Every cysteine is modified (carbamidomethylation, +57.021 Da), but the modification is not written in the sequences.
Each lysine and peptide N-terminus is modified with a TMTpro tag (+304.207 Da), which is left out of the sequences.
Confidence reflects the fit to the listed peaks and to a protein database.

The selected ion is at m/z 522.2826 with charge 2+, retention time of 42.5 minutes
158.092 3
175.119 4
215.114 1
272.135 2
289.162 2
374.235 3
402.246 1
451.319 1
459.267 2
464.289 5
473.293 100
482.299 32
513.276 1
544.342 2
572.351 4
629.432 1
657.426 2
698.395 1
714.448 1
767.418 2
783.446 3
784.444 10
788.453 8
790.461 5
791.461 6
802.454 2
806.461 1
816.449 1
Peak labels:
175.12	y1
289.16	y3
402.25	y4
459.27	y5
572.35	y6
158.09	y1-NH3
215.11	y2-NH3
272.14	y3-NH3
544.34	b3-H3PO4
657.43	b4-H3PO4
714.45	b5-H3PO4
473.29	precursor-H3PO4(2+)
513.28	precursor-H2O(2+)
Sequences that fit:
1. S[Phospho]LGLGGR (near certain, 99%)
Calculated mass: 1042.5497 Da | Precursor error: +0.9 ppm | Intensity explained: 61% | Bonds covered: 5 of 6 | From protein: Microtubule-associated protein 2 (MAP2, P11137)

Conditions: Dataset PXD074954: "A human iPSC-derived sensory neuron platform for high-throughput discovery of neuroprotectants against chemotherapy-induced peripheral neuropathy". Sample from Homo sapiens. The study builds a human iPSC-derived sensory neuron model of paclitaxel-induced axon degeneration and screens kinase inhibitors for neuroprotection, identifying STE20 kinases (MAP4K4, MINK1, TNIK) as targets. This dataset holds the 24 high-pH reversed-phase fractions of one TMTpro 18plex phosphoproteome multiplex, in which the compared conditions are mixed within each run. Experimental condition: run type: fraction series; extract: Fe-NTA phosphopeptide enrichment; fraction: 22. Enzymatic digestion was performed using trypsin. Spectra were recorded on Orbitrap Ascend using HCD fragmentation.